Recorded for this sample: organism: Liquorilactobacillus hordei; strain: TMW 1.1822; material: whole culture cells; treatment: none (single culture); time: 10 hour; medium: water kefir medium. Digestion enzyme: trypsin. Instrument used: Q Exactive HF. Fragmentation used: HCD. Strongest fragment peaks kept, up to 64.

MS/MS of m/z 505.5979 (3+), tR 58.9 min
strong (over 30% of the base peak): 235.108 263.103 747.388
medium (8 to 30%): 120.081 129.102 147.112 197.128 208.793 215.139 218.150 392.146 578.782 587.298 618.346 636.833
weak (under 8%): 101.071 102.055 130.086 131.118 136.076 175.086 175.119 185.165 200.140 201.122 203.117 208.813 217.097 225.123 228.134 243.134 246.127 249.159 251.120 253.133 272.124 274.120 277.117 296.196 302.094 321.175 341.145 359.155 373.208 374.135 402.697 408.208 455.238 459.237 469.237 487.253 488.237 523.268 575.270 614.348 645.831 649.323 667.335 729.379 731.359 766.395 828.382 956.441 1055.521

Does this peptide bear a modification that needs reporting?
No modification to report.

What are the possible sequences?
* ELVQQLRDEADAK (confidence 0.99)

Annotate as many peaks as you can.
ion	m/z
imm(Q)	101.071
a1	102.055
y1-H2O	129.102
y1-NH3	130.086
y1	147.112
y2-H2O	200.140
y2-NH3	201.122
a2	215.139
y2	218.150
b2-H2O	225.123
b2	243.134
y7^2	402.697
y8^2	459.237
y9^2	523.268
y10-NH3^2	578.782
y10^2	587.298
y11^2	636.833
b11^2	649.323

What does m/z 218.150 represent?
The ion at m/z 218.150 is y2, corresponding to the last 2 residues (AK), charge 1+.

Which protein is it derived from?
RNA methyltransferase (BSQ49_07175, A0A3S6QPT3, Liquorilactobacillus hordei), residues 234 to 246.

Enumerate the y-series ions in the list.
y1, y2, y7, y8, y9, y10 and y11.